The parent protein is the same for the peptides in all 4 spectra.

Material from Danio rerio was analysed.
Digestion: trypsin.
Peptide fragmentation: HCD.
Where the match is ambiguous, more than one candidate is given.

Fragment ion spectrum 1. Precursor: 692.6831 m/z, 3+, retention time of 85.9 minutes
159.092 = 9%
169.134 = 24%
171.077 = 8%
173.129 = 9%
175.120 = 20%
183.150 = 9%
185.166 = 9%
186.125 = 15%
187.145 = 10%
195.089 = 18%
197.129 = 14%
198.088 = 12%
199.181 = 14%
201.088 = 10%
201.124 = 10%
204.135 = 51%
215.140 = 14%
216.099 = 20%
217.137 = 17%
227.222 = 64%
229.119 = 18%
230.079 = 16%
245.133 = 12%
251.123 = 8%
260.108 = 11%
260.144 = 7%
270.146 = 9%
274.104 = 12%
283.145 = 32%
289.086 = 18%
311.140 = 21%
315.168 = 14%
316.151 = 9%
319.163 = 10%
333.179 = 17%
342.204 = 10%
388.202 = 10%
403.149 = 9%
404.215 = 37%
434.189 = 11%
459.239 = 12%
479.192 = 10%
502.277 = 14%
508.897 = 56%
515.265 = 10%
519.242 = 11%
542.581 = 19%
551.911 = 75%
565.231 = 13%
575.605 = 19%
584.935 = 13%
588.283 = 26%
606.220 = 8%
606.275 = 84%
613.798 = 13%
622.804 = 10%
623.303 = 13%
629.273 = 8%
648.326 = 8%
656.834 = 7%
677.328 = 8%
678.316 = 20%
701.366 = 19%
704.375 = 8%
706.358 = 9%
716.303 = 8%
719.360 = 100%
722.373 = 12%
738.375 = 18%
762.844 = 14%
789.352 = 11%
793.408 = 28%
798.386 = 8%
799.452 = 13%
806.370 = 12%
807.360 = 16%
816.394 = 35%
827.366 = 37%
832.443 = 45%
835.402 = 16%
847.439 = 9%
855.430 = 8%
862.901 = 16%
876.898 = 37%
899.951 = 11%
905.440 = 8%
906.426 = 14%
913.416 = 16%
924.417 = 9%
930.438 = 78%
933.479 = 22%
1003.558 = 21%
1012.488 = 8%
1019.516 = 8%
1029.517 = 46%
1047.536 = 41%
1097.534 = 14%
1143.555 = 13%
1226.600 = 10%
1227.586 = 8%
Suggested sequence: KMQAELDNVNTLLSDAEGK (confidence 0.99)
Matched peaks: 204.135: y2; 333.179: y3; 404.215: y4; 519.242: y5; 606.275: y6; 719.360: y7; 832.443: y8; 1047.536: y10; 260.144: b2; 388.202: b3; 459.239: b4; 588.283: b5; 701.366: b6; 816.394: b7; 930.438: b8; 1029.517: b9; 1143.555: b10; 622.804: b11(2+); 186.125: y2-H2O; 315.168: y3-H2O; 316.151: y3-NH3; 251.123: y5-H2O(2+); 899.951: y17-H2O(2+); 798.386: b7-H2O; 913.416: b8-NH3; 1012.488: b9-NH3; 613.798: b11-H2O(2+); 173.129: internal-LS-CO; 187.145: internal-TL-CO; 197.129: internal-TL-H2O; 198.088: internal-NT-H2O; 201.088: internal-AE; 201.124: internal-LS; 215.140: internal-TL; 216.099: internal-NT; 229.119: internal-LD; 230.079: internal-DN; 260.108: internal-MQ; 274.104: internal-SDA; 403.149: internal-SDAE; 623.303: b11(2+) iso1

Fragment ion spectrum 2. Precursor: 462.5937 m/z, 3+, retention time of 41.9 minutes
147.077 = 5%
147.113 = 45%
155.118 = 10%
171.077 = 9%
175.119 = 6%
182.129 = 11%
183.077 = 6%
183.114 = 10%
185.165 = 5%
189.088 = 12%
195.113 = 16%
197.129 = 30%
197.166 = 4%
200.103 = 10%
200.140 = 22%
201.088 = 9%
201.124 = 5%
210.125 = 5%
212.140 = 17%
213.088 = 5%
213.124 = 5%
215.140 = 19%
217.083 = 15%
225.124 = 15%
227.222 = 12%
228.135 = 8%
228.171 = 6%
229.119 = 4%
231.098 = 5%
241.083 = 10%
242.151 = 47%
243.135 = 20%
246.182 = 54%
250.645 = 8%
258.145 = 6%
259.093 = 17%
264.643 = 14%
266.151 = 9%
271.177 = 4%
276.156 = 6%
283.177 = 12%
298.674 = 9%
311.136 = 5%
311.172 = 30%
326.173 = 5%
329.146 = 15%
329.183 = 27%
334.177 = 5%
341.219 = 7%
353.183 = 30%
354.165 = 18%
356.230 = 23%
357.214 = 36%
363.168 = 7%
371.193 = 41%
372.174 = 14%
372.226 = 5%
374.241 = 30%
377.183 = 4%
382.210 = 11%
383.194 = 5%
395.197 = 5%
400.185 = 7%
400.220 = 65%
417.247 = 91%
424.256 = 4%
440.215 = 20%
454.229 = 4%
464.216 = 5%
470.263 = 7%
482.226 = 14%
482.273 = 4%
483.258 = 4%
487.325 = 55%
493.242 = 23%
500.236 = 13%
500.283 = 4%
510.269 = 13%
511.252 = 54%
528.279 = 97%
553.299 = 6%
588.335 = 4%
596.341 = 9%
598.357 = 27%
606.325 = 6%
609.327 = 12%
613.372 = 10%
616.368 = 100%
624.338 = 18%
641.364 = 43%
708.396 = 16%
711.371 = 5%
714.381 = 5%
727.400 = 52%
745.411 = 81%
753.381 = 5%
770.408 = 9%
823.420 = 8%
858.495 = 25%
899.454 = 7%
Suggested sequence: KAEAQLQ[Deamidated]ELQVK (confidence 0.99)
Matched peaks: 147.113: y1; 246.182: y2; 374.241: y3; 487.325: y4; 616.368: y5; 745.411: y6; 858.495: y7; 200.140: b2; 329.183: b3; 400.220: b4; 528.279: b5; 264.643: b5(2+); 641.364: b6; 770.408: b7; 899.454: b8; 228.171: y2-H2O; 356.230: y3-H2O; 357.214: y3-NH3; 598.357: y5-H2O; 727.400: y6-H2O; 182.129: b2-H2O; 183.114: b2-NH3; 311.172: b3-H2O; 382.210: b4-H2O; 383.194: b4-NH3; 510.269: b5-H2O; 511.252: b5-NH3; 624.338: b6-NH3; 753.381: b7-NH3; 372.226: a4; 500.283: a5; 613.372: a6; 183.077: internal-AE-H2O; 200.103: internal-AQ; 201.088: internal-AE; 215.140: internal-LQ[Deamidated]-CO; 228.135: internal-QV; 231.098: internal-Q[Deamidated]E-CO; 241.083: internal-Q[Deamidated]E-H2O; 242.151: internal-QL; 243.135: internal-LQ[Deamidated]; 259.093: internal-Q[Deamidated]E; 311.136: internal-EAQ-H2O; 329.146: internal-EAQ; 341.219: internal-LQV; 354.165: internal-LQ[Deamidated]E-H2O; 371.193: internal-QLQ[Deamidated]; 372.174: internal-LQ[Deamidated]E; 400.185: internal-AEAQ; 470.263: internal-ELQV; 500.236: internal-QLQ[Deamidated]E

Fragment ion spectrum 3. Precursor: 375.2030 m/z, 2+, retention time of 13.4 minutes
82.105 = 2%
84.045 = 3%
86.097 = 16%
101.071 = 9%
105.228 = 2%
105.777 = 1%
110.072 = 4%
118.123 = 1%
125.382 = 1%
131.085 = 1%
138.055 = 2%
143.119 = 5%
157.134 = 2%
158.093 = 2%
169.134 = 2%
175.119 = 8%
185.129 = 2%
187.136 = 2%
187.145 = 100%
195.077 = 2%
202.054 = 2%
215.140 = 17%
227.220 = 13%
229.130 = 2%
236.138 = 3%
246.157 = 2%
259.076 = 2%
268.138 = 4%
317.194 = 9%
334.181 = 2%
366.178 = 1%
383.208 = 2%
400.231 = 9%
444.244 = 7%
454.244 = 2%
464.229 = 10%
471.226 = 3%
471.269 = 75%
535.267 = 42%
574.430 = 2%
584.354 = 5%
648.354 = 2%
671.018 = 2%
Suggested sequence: TLAM[Oxidation]AAR (confidence 0.99)
Matched peaks: 175.119: y1; 246.157: y2; 317.194: y3; 464.229: y4; 535.267: y5; 268.138: y5(2+); 648.354: y6; 215.140: b2; 158.093: y1-NH3; 229.130: y2-NH3; 400.231: y4-CH4SO; 471.269: y5-CH4SO; 236.138: y5-CH4SO(2+); 584.354: y6-CH4SO; 187.145: a2; 157.134: internal-LA-CO; 185.129: internal-LA; 86.097: imm L/I

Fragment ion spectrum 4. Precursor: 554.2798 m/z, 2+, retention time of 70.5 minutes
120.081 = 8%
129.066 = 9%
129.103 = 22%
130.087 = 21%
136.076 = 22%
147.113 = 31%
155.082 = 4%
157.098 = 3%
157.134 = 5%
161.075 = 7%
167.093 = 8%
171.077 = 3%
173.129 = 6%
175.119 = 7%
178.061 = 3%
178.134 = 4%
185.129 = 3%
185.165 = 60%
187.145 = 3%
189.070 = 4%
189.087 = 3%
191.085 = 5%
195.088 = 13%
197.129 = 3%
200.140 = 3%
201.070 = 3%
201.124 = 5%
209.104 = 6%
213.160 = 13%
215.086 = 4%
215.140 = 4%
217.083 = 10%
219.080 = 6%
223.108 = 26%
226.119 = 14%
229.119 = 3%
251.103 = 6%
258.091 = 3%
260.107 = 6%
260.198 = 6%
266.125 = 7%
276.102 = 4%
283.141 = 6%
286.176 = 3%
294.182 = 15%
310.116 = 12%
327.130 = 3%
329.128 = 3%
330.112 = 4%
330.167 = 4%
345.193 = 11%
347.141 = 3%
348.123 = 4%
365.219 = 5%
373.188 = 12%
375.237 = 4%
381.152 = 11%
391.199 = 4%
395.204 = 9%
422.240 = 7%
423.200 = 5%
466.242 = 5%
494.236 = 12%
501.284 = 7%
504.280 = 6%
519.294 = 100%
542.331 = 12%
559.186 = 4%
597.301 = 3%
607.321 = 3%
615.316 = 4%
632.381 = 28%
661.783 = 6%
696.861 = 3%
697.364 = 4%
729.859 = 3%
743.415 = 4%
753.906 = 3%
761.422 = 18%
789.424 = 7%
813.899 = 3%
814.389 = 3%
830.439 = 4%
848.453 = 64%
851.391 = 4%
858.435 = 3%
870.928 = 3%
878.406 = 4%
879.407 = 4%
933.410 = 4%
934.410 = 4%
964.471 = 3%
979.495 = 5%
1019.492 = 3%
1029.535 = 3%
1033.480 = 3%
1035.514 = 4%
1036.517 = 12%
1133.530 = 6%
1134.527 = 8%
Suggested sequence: AGMSELPGAFK (confidence 0.99)
Matched peaks: 147.113: y1; 294.182: y2; 365.219: y3; 422.240: y4; 519.294: y5; 632.381: y6; 761.422: y7; 848.453: y8; 979.495: y9; 1036.517: y10; 129.066: b2; 260.107: b3; 347.141: b4; 129.103: y1-H2O; 130.087: y1-NH3; 743.415: y7-H2O; 830.439: y8-H2O; 1019.492: y10-NH3; 329.128: b4-H2O; 226.119: internal-PGA; 258.091: internal-GMS-H2O; 276.102: internal-GMS; 330.112: internal-MSE-H2O; 330.167: internal-SEL; 348.123: internal-MSE; 373.188: internal-PGAF; 120.081: imm F

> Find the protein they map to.
Myosin-9 isoform X1 (myh9b, A0AC58J082).